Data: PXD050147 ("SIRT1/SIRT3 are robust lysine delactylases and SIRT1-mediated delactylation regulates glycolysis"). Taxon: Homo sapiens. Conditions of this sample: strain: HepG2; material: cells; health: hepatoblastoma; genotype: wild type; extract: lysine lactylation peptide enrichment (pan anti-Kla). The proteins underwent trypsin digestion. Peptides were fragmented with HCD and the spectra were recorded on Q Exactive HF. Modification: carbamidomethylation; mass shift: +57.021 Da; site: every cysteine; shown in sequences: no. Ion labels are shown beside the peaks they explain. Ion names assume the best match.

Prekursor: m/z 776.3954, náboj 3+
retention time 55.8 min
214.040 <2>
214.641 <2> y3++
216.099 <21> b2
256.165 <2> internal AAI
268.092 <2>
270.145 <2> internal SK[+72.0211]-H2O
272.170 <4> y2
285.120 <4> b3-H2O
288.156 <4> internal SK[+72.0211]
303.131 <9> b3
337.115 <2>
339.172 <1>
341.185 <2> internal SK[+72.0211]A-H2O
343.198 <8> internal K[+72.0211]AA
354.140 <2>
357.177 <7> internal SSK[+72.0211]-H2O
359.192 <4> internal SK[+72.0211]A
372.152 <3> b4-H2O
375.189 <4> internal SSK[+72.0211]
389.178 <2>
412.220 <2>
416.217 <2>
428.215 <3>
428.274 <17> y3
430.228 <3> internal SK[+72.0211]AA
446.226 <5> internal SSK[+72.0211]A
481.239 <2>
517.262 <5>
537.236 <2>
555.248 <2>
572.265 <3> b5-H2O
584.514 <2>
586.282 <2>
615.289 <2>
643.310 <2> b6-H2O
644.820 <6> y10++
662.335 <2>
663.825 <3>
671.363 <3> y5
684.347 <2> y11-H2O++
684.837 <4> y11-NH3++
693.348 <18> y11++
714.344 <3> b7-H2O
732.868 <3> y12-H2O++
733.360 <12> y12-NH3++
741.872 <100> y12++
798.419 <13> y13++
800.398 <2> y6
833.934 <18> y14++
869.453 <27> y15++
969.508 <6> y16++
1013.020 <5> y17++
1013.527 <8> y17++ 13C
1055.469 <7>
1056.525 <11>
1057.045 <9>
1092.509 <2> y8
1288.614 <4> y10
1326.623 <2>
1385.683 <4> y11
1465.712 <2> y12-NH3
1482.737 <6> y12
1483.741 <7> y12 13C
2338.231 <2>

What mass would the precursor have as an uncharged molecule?
2326.164 Da, where the mass equals 3 times (m/z − 1.00728).

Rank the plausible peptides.
SQSSK[+72.0211]AAIPPPVYEEQDRPR (highly likely)

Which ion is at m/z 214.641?
The m/z 214.641 peak is y3++, meaning the last 3 residues (RPR), charge 2+.

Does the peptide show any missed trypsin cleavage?
None were missed.